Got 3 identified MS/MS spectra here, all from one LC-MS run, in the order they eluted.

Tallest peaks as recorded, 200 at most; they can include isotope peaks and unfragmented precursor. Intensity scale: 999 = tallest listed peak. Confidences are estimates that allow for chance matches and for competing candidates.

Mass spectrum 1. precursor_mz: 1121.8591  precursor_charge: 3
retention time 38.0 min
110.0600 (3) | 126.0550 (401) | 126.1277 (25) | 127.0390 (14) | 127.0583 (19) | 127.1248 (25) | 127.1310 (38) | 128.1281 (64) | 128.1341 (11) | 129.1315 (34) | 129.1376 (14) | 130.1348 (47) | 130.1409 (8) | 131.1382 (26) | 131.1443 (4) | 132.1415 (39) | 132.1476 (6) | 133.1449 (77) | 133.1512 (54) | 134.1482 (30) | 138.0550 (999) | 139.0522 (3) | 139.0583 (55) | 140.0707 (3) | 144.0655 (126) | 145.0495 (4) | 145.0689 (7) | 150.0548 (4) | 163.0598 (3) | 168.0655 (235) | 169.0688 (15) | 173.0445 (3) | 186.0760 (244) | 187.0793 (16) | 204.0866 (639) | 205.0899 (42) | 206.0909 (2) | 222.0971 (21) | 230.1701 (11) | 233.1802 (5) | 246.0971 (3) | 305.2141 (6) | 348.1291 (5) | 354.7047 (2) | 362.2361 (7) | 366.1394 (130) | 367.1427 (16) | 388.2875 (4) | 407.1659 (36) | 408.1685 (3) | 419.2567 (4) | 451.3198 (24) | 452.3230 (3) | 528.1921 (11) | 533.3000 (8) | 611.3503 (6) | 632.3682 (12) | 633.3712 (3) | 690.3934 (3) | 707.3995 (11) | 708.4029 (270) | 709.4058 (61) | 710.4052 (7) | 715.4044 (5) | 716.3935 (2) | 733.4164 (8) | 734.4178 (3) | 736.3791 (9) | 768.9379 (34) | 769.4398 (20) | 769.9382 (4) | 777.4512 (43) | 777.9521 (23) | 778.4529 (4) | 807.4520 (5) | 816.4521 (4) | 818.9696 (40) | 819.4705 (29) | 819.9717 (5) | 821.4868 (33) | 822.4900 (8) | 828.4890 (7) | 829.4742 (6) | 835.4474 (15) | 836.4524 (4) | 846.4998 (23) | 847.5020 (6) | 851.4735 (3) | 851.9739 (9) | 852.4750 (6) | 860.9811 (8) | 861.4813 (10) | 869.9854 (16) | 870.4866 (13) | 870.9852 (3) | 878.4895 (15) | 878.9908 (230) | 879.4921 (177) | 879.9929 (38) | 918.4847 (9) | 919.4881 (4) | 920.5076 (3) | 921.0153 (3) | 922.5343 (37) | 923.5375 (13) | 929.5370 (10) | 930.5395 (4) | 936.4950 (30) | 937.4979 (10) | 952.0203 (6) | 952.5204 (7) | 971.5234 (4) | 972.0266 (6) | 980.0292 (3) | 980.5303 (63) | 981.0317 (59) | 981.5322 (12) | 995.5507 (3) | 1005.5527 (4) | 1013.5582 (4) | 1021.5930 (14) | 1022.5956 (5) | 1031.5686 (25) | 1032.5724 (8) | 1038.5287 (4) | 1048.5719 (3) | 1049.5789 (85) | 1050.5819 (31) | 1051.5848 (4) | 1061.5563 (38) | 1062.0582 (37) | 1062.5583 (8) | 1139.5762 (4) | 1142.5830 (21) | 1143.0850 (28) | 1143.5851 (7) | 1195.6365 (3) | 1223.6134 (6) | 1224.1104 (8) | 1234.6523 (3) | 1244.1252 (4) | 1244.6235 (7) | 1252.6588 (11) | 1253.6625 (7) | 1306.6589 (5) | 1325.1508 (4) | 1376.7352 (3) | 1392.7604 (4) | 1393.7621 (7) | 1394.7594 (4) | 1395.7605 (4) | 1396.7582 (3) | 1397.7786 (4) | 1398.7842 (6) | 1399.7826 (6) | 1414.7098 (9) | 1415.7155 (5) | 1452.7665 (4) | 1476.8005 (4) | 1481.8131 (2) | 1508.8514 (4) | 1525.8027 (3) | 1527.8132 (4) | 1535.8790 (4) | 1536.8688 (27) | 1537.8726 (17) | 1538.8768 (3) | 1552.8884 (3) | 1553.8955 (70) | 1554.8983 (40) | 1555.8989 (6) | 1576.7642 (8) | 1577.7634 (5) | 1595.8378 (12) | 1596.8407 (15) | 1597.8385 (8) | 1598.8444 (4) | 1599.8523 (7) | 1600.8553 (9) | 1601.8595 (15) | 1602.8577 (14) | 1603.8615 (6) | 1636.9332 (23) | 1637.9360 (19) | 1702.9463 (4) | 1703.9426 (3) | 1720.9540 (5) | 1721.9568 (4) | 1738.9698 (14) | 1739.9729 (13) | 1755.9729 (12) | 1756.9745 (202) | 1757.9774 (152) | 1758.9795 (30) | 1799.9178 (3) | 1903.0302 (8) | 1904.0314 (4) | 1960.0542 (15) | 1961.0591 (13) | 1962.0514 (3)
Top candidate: (+304.21)-GGNVTLPC(+57.02)K(+304.21) plus an N-glycan near 1810 Da; its composition is open (0.90)
Ion assignments: y1 at 451.32 | y3 at 708.40 | y4 at 821.49 | y5 at 922.53 | b4 at 632.37 | b6 at 846.50 | y3-H2O at 690.39 | ox HexNAc fragment at 138.06 | ox HexNAc fragment at 144.07 | ox HexNAc-2H2O at 168.07 | ox HexNAc-H2O at 186.08 | ox HexNAc at 204.09 | ox HexHexNAc at 366.14 | ox Hex2HexNAc at 528.19 | Y0++ at 777.45 | Y1++ at 878.99 | Y2++ at 980.53 | Y3++ at 1061.56 | Y4++ at 1142.58 | Y0 at 1553.90 | Y1 at 1756.97 | Y2 at 1960.05 | intact tag at 305.21 | reporter ion at 126.13 | reporter ion at 127.12 | reporter ion at 127.13 | reporter ion at 128.13 | reporter ion at 128.13 | reporter ion at 129.13 | reporter ion at 129.14 | reporter ion at 130.13 | reporter ion at 130.14 | reporter ion at 131.14 | reporter ion at 131.14 | reporter ion at 132.14 | reporter ion at 132.15 | reporter ion at 133.14 | reporter ion at 133.15 | reporter ion at 134.15 | ox HexNAc fragment isotope at 139.06 | ox HexNAc fragment isotope at 145.07 | ox HexNAc-2H2O isotope at 169.07 | ox HexNAc-H2O isotope at 187.08 | ox HexNAc isotope at 205.09 | ox HexNAc 2nd isotope at 206.09 | ox HexHexNAc isotope at 367.14 | y1 isotope at 452.32 | b4 isotope at 633.37 | y3 isotope at 709.41 | y3 2nd isotope at 710.41 | Y0++ isotope at 777.95 | Y0++ 2nd isotope at 778.45 | y4 isotope at 822.49 | b6 isotope at 847.50 | Y1++ isotope at 879.49 | Y1++ 2nd isotope at 879.99 | y5 isotope at 923.54 | Y2++ isotope at 981.03 | Y2++ 2nd isotope at 981.53 | Y3++ isotope at 1062.06 | Y3++ 2nd isotope at 1062.56 | Y4++ isotope at 1143.09 | Y4++ 2nd isotope at 1143.59 | Y0 isotope at 1554.90 | Y0 2nd isotope at 1555.90 | Y1 isotope at 1757.98 | Y1 2nd isotope at 1758.98 | Y2 isotope at 1961.06 | Y2 2nd isotope at 1962.05

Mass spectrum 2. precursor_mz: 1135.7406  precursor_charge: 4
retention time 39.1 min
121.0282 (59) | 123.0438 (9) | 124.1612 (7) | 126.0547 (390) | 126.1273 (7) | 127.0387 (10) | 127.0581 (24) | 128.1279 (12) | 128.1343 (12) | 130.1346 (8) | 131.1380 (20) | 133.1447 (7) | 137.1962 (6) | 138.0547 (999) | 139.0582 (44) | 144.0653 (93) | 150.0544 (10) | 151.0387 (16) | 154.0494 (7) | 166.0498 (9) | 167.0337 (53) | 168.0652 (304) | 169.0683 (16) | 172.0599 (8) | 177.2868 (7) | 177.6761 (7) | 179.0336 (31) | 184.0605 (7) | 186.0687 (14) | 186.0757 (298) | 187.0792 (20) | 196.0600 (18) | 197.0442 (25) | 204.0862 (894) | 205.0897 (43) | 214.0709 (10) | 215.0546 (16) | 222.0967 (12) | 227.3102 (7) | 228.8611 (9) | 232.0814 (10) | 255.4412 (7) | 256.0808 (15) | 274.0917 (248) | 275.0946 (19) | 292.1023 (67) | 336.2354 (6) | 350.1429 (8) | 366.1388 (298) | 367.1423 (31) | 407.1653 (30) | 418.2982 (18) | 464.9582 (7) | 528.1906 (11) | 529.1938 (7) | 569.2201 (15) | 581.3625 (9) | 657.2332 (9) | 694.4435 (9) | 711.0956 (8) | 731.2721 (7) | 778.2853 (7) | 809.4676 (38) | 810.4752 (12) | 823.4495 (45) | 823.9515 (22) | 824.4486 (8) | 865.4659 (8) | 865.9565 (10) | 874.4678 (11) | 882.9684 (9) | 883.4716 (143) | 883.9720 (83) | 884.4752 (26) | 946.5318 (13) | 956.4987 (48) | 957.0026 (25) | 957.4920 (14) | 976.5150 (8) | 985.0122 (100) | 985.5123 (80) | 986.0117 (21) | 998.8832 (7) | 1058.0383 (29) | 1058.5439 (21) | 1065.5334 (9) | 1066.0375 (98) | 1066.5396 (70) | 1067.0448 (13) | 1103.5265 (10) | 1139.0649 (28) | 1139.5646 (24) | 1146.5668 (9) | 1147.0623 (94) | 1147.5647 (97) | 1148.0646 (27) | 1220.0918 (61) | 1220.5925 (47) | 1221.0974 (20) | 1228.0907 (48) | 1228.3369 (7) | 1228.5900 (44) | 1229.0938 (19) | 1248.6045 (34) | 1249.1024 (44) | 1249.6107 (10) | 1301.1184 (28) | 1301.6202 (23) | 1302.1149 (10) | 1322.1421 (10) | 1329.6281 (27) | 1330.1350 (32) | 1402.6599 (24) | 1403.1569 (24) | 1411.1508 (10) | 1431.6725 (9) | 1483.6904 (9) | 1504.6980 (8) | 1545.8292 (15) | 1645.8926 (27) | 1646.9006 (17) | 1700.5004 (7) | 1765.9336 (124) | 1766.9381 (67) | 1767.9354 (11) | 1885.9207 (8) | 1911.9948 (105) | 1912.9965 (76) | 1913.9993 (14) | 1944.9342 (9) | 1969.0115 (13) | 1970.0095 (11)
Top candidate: (+304.21)-LYLDHNNLTR carrying about 2977 Da of N-glycan of unsettled composition (0.90)
Ion assignments: b1 at 418.30 | b4 at 809.47 | b5 at 946.53 | ox HexNAc fragment at 138.05 | ox HexNAc fragment at 144.07 | ox HexNAc-2H2O at 168.07 | ox HexNAc-H2O at 186.08 | ox HexNAc at 204.09 | ox NeuAc-H2O at 274.09 | ox NeuAc at 292.10 | ox HexHexNAc at 366.14 | ox Hex2HexNAc at 528.19 | Y1++ at 883.47 | Y1+Fuc++ at 956.50 | Y2++ at 985.01 | Y2+Fuc++ at 1058.04 | Y3++ at 1066.04 | Y4++ at 1147.06 | Y5++ at 1228.09 | Y1 at 1765.93 | Y1+Fuc at 1911.99 | Y2 at 1969.01 | reporter ion at 126.13 | reporter ion at 128.13 | reporter ion at 128.13 | reporter ion at 130.13 | reporter ion at 131.14 | reporter ion at 133.14 | ox HexNAc fragment isotope at 139.06 | ox HexNAc-2H2O isotope at 169.07 | ox HexNAc-H2O isotope at 187.08 | ox HexNAc isotope at 205.09 | ox NeuAc-H2O isotope at 275.09 | ox HexHexNAc isotope at 367.14 | ox Hex2HexNAc isotope at 529.19 | b4 isotope at 810.48 | Y1++ isotope at 883.97 | Y1++ 2nd isotope at 884.48 | Y1+Fuc++ isotope at 957.00 | Y2++ isotope at 985.51 | Y2++ 2nd isotope at 986.01 | Y2+Fuc++ isotope at 1058.54 | Y3++ isotope at 1066.54 | Y3++ 2nd isotope at 1067.04 | Y4++ isotope at 1147.56 | Y4++ 2nd isotope at 1148.06 | Y5++ isotope at 1228.59 | Y5++ 2nd isotope at 1229.09 | Y1 isotope at 1766.94 | Y1 2nd isotope at 1767.94 | Y1+Fuc isotope at 1913.00 | Y1+Fuc 2nd isotope at 1914.00 | Y2 isotope at 1970.01

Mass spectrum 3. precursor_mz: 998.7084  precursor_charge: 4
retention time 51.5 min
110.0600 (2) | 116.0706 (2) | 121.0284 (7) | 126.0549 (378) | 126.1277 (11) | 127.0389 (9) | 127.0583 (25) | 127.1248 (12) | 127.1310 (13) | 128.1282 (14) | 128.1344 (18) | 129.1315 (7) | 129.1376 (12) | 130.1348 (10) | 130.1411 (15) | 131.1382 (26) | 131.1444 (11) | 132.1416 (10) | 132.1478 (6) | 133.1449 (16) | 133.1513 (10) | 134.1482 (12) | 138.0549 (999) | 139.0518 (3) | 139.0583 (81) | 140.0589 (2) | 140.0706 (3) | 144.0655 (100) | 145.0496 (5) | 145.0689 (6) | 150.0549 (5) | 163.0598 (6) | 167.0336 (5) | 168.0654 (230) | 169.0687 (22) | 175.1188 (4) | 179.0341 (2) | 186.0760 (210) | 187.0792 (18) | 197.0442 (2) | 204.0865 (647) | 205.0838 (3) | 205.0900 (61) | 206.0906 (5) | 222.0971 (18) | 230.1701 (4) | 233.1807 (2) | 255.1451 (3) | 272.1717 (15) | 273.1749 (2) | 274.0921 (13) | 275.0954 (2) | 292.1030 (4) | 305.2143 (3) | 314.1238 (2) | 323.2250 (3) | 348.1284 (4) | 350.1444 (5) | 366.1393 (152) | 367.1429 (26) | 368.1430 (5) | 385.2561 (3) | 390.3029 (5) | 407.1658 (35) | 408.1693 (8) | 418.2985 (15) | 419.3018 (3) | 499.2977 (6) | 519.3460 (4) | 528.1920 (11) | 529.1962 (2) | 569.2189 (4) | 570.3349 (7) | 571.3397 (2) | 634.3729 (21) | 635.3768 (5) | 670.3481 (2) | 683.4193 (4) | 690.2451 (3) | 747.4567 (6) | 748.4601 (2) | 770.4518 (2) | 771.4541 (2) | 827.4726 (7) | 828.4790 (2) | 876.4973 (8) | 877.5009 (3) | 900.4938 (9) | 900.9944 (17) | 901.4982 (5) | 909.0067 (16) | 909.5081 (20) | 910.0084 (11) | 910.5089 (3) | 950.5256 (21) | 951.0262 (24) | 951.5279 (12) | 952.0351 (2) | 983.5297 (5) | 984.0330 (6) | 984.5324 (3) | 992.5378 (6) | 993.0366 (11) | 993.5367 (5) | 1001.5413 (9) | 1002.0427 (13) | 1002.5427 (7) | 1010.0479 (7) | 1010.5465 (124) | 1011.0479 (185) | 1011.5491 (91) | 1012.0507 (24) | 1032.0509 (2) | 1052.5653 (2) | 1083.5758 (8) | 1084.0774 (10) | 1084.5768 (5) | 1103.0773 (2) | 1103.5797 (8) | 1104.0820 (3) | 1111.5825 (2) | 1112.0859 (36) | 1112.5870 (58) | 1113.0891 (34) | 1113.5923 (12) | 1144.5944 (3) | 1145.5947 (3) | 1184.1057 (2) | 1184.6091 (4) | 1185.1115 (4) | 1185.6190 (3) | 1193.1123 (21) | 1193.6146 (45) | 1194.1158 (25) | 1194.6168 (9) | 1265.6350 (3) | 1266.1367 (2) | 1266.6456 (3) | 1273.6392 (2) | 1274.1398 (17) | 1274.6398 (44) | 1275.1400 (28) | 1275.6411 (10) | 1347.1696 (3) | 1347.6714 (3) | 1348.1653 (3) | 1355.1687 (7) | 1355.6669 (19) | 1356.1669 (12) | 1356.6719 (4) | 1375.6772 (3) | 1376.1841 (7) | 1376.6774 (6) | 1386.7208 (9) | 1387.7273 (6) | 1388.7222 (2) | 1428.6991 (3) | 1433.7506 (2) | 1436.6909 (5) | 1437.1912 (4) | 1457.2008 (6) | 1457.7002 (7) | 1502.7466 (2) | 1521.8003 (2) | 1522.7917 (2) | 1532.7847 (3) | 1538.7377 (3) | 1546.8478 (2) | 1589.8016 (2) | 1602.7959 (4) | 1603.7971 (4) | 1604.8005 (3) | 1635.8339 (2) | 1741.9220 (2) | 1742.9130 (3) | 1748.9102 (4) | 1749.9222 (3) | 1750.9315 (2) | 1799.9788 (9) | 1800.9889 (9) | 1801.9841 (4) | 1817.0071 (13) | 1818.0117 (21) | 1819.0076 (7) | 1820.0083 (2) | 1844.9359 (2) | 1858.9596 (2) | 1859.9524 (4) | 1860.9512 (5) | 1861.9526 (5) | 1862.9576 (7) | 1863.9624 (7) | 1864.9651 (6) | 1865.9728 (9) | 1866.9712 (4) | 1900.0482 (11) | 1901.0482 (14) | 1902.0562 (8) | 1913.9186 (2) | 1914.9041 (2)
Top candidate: (+304.21)-ITDIENGSLANIPR carrying about 2175 Da of N-glycan of unsettled composition (0.90)
Ion assignments: y2 at 272.17 | b1 at 418.30 | b3 at 634.37 | ox HexNAc fragment at 138.05 | ox HexNAc fragment at 144.07 | ox HexNAc-2H2O at 168.07 | ox HexNAc-H2O at 186.08 | ox HexNAc at 204.09 | ox HexHexNAc at 366.14 | ox Hex2HexNAc at 528.19 | Y0++ at 909.01 | Y1++ at 1010.55 | Y2++ at 1112.09 | Y3++ at 1193.11 | Y4++ at 1274.14 | Y0 at 1817.01 | intact tag at 305.21 | reporter ion at 126.13 | reporter ion at 127.12 | reporter ion at 127.13 | reporter ion at 128.13 | reporter ion at 128.13 | reporter ion at 129.13 | reporter ion at 129.14 | reporter ion at 130.13 | reporter ion at 130.14 | reporter ion at 131.14 | reporter ion at 131.14 | reporter ion at 132.14 | reporter ion at 132.15 | reporter ion at 133.14 | reporter ion at 133.15 | reporter ion at 134.15 | ox HexNAc fragment isotope at 139.06 | ox HexNAc fragment isotope at 145.07 | ox HexNAc-2H2O isotope at 169.07 | ox HexNAc-H2O isotope at 187.08 | ox HexNAc isotope at 205.09 | y2 isotope at 273.17 | ox HexHexNAc isotope at 367.14 | ox HexHexNAc 2nd isotope at 368.14 | b1 isotope at 419.30 | ox Hex2HexNAc isotope at 529.20 | b3 isotope at 635.38 | Y0++ isotope at 909.51 | Y0++ 2nd isotope at 910.01 | Y0++ 3rd isotope at 910.51 | Y1++ isotope at 1011.05 | Y1++ 2nd isotope at 1011.55 | Y1++ 3rd isotope at 1012.05 | Y2++ isotope at 1112.59 | Y2++ 2nd isotope at 1113.09 | Y2++ 3rd isotope at 1113.59 | Y3++ isotope at 1193.61 | Y3++ 2nd isotope at 1194.12 | Y3++ 3rd isotope at 1194.62 | Y4++ isotope at 1274.64 | Y4++ 2nd isotope at 1275.14 | Y4++ 3rd isotope at 1275.64 | Y0 isotope at 1818.01 | Y0 2nd isotope at 1819.01 | Y0 3rd isotope at 1820.01

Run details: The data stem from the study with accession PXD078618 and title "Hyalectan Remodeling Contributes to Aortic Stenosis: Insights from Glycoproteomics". Organism: Homo sapiens. Sample details: material: aortic valve leaflet; extract: guanidine HCl extract, glycopeptide enriched (HILIC-Z); multiplexed groups: control valve, noncalcified and calcified regions of diseased valve, pooled reference. The digest was prepared with trypsin. Fragmentation: HCD; instrument: Orbitrap Ascend.